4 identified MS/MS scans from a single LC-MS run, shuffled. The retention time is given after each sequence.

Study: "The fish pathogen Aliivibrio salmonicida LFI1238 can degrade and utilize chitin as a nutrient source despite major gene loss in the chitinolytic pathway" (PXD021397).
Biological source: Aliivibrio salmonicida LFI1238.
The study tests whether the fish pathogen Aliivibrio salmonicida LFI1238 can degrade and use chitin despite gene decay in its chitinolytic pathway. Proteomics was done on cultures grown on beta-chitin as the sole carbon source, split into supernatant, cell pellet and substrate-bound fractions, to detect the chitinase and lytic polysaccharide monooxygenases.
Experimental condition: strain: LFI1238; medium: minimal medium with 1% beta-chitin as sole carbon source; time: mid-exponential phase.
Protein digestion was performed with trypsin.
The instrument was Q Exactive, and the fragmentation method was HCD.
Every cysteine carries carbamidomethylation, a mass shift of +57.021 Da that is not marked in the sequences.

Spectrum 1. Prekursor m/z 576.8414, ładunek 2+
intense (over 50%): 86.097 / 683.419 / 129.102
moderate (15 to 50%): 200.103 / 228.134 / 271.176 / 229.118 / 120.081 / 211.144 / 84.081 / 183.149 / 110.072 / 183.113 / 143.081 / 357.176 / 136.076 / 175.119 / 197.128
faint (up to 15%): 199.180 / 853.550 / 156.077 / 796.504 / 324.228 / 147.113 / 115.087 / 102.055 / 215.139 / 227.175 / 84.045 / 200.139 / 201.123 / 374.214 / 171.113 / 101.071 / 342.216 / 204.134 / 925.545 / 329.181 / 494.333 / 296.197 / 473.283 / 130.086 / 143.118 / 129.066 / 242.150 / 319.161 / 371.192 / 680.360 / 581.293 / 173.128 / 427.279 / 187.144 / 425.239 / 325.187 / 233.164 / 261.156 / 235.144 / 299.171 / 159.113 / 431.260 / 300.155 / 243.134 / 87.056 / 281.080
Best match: GAVELPLVAQR - 99%
Ions assigned:
E-H2O immonium 84.045
L/I immonium 86.097
a(2) 101.071
E immonium 102.055
b(2) 129.066
y(1) 175.119
a(3) 200.139
b(3) 228.134
int. VAQ 299.171
int. AVE 300.155
int. LPL 324.228
a(4) 329.181
y(6)++ 342.216
b(4) 357.176
y(3) 374.214
y(4) 473.283
y(6) 683.419
y(7) 796.504
y(8) 925.545
Elution time: 34.2 minutes

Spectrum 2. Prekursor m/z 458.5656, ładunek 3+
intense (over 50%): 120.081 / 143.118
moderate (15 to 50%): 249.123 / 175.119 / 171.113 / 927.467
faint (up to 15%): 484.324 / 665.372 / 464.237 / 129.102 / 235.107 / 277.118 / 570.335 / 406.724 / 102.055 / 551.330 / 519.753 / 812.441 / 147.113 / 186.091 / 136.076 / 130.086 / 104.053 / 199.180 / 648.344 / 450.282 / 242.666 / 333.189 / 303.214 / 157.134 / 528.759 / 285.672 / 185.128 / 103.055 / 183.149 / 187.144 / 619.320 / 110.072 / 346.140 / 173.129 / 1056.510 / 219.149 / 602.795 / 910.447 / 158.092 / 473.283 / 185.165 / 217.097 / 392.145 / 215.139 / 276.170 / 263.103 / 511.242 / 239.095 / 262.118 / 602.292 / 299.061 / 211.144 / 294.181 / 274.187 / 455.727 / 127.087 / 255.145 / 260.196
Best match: AVFEN(deam)FNTFKR - 99%
Ions assigned:
E immonium 102.055
F immonium 120.081
a(2) 143.118
y(1)-NH3 158.092
b(2) 171.113
y(1) 175.119
int. N(deam)F-CO 235.107
int. TF 249.123
int. FN 262.118
int. N(deam)F 263.103
y(4)++ 276.170
int. FE 277.118
y(2) 303.214
y(5)++ 333.189
int. FEN(deam) 392.145
y(6)++ 406.724
y(3) 450.282
y(7)-NH3++ 455.727
y(7)++ 464.237
y(8)-H2O++ 519.753
y(8)++ 528.759
y(4) 551.330
y(9)++ 602.292
y(9)++ 13C 602.795
y(5)-NH3 648.344
y(5) 665.372
y(6) 812.441
y(7)-NH3 910.447
y(7) 927.467
y(8) 1056.510
Elution time: 32.8 minutes

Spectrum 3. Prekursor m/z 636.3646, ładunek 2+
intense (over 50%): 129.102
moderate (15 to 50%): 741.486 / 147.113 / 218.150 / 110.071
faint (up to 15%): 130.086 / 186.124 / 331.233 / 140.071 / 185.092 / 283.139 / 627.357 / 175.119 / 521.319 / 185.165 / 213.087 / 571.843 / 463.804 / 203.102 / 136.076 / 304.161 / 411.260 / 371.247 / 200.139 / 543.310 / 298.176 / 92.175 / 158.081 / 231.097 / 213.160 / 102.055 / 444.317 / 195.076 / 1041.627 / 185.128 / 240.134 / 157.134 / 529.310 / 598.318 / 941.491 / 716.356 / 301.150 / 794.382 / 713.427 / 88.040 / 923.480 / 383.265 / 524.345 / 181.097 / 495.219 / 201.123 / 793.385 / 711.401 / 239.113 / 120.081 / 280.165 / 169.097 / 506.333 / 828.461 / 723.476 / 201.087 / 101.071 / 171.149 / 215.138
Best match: ETN(deam)GKPTVILAK - 99%
Ions assigned:
a(1) 102.055
y(1)-H2O 129.102
y(1)-NH3 130.086
y(1) 147.113
y(2)-H2O 200.139
y(2)-NH3 201.123
a(2) 203.102
b(2)-H2O 213.087
y(2) 218.150
b(2) 231.097
int. PTV-H2O 280.165
int. PTV 298.176
int. N(deam)GK 301.150
y(3) 331.233
y(7)++ 371.247
int. PTVI 411.260
y(4) 444.317
y(9)++ 463.804
y(10)++ 521.319
int. PTVIL 524.345
y(11)++ 571.843
p-H2O++ 627.357
y(7)-H2O 723.476
y(7) 741.486
b(9)-H2O 923.480
b(9) 941.491
y(10) 1041.627
Elution time: 17.2 minutes

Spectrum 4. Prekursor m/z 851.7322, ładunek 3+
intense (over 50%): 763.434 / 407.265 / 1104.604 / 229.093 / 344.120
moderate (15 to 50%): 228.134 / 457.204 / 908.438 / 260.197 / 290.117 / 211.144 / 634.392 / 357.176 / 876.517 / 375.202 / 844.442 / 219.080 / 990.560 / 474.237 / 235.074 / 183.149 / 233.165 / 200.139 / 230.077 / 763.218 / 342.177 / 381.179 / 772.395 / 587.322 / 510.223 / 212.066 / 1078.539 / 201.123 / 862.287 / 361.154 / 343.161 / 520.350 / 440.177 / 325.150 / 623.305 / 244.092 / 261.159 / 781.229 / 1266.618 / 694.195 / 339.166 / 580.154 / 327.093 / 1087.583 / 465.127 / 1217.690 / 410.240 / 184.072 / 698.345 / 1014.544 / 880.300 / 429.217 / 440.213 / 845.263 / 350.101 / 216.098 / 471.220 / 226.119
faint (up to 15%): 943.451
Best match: M(ox)SDDN(deam)NSVLNNDINNIENIFIK - 85%; or M(ox)SDDNN(deam)SVLNNDINNIENIFIK - 15%
Ions assigned (first sequence):
b(2) 235.074
y(2) 260.197
int. NIE-H2O 339.166
int. LNN 342.177
int. NDI 343.161
int. NND 344.120
b(3) 350.101
int. NIE 357.176
int. NIF 375.202
y(3) 407.265
int. LNND 457.204
b(4) 465.127
int. NNIE 471.220
y(4) 520.350
b(5) 580.154
y(5) 634.392
b(6) 694.195
b(7)-H2O 763.218
y(6) 763.434
y(13)-NH3++ 772.395
b(7) 781.229
b(8)-H2O 862.287
y(7) 876.517
b(8) 880.300
y(8) 990.560
y(9)-NH3 1087.583
y(9) 1104.604
y(10) 1217.690
Elution time: 63.9 minutes